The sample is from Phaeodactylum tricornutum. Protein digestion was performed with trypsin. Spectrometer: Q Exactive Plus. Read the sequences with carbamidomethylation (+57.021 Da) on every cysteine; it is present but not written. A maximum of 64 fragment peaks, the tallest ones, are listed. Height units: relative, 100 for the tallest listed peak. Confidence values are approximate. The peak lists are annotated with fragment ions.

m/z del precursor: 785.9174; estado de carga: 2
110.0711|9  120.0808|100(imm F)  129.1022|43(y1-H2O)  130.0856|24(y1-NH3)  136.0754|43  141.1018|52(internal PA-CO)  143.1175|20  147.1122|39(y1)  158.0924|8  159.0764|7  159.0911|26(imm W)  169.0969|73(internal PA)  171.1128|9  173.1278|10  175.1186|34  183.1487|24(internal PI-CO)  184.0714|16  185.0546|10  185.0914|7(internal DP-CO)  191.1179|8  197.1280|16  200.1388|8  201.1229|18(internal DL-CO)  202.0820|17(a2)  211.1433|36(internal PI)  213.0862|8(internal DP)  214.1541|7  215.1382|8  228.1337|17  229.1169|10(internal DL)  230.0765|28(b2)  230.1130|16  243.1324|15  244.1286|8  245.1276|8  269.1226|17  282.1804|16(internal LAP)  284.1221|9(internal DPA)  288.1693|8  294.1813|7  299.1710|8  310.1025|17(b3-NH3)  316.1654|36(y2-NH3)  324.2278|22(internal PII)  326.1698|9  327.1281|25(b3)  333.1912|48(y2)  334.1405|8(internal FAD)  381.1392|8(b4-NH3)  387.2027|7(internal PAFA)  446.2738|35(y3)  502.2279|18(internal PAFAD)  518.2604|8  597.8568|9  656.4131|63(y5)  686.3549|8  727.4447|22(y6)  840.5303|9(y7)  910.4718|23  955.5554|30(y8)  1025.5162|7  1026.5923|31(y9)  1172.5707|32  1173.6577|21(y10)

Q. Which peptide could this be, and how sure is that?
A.
1. NDPAFADLAPIIWK, very strong

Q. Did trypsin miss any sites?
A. Count: 0.

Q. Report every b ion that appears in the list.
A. b2 and b3.